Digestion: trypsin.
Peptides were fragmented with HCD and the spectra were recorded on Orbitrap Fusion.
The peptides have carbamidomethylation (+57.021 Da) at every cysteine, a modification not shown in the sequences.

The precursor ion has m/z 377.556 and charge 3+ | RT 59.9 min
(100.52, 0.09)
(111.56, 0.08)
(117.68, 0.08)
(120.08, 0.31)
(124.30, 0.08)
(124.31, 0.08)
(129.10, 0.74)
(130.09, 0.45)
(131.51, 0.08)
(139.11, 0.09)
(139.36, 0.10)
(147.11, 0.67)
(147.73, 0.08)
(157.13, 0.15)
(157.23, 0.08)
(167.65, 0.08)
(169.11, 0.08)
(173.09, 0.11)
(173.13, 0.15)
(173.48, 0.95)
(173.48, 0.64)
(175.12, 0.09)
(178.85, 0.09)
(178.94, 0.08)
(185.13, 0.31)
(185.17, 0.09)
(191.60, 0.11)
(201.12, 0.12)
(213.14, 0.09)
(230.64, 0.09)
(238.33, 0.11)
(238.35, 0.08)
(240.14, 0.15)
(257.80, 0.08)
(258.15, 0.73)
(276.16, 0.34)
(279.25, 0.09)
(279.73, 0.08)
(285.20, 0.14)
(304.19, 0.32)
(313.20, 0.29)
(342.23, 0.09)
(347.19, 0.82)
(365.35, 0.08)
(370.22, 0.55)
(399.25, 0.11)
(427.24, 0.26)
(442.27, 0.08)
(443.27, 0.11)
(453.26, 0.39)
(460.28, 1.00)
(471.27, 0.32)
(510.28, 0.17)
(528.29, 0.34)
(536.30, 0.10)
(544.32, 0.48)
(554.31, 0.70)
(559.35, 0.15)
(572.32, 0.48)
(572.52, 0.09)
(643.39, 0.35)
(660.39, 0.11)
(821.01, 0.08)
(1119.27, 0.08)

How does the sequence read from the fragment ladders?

The 3+ precursor at m/z 377.556 corresponds to a neutral mass of 1129.646 Da.

y ions read from the C-terminal end; the starting point is water plus a proton (19.018):
y1 147.11: +128.09 = K
y2 276.16: +129.05 = E
y3 347.19: +71.03 = A
y4 460.28: +113.09 = L/I
y5 559.35: +99.07 = V
y6 660.39: +101.04 = T
Subtract the last y ion from the whole peptide (MH+): 470.26 = an unassigned stretch

b ions read from the N-terminal end; the starting point is a proton (1.007):
b ion 313.20: +312.19 = tentatively R + R
b ion 370.22: +57.02 = G
b ion 471.27: +101.05 = T
b ion 572.32: +101.05 = T

Sequence with mass gaps: <gap 312.19>GTTVLAEK. Leu and Ile weigh the same, so both are written L.

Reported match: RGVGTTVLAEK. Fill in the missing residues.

The gap of 312.19 is RGV, calculated 312.191.
Whole peptide: calculated 1129.646 Da, measured 1129.646.

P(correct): 99%
Annotation: y1-H2O at 129.10, y1-NH3 at 130.09, y1 at 147.11, int LA-CO at 157.13, int TV-CO at 173.13, int LA at 185.13, int TV at 201.12, y4++ at 230.64, y2-H2O at 258.15, y2 at 276.16, a3 at 285.20, b3 at 313.20, a4 at 342.23, y3 at 347.19, b4 at 370.22, y4-H2O at 442.27, a5 at 443.27, b5-H2O at 453.26, y4 at 460.28, b5 at 471.27, a6 at 544.32, b6-H2O at 554.31, y5 at 559.35, b6 at 572.32, y6 at 660.39